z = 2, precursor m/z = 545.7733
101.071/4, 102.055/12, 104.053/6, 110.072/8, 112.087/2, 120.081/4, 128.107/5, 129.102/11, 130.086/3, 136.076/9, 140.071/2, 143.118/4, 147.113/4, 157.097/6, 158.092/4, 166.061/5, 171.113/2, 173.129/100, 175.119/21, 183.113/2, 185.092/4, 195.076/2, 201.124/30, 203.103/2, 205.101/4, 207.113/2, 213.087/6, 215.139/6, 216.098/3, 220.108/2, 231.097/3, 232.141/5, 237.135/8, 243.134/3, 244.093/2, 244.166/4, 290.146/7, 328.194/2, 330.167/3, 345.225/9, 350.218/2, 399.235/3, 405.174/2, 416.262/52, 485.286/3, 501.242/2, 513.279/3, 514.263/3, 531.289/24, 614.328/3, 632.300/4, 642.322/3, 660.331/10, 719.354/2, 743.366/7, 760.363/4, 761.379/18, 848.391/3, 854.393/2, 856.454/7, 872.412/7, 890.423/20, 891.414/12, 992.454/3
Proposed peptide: SLETEN[Deamidated]AGLR
Match confidence: 99%
Modifications: deamidation on N6 | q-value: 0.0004 | Species: Homo sapiens | Order not fixed by the main ion series: S1-L2, G8-L9
Assignments: 175.119 [y1], 345.225 [y3], 416.262 [y4], 531.289 [y5], 660.331 [y6], 761.379 [y7], 890.423 [y8], 201.124 [b2], 330.167 [b3], 158.092 [y1-NH3], 328.194 [y3-NH3], 399.235 [y4-NH3], 514.263 [y5-NH3], 642.322 [y6-H2O], 743.366 [y7-H2O], 872.412 [y8-H2O], 183.113 [b2-H2O], 173.129 [a2], 143.118 [GL-CO internal], 171.113 [GL internal], 203.103 [ET-CO internal], 213.087 [ET-H2O internal], 215.139 [LE-CO internal], 231.097 [ET internal], 243.134 [LE internal], 244.093 [N[Deamidated]AG internal], 102.055 [immonium E], 112.087 [immonium R-NH3]

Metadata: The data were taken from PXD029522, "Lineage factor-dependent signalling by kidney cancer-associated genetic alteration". Sample species: Homo sapiens. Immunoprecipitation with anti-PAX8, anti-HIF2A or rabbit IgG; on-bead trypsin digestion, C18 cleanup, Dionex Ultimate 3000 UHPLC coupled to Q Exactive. Proteins were digested with trypsin. Instrument: Q Exactive, HCD.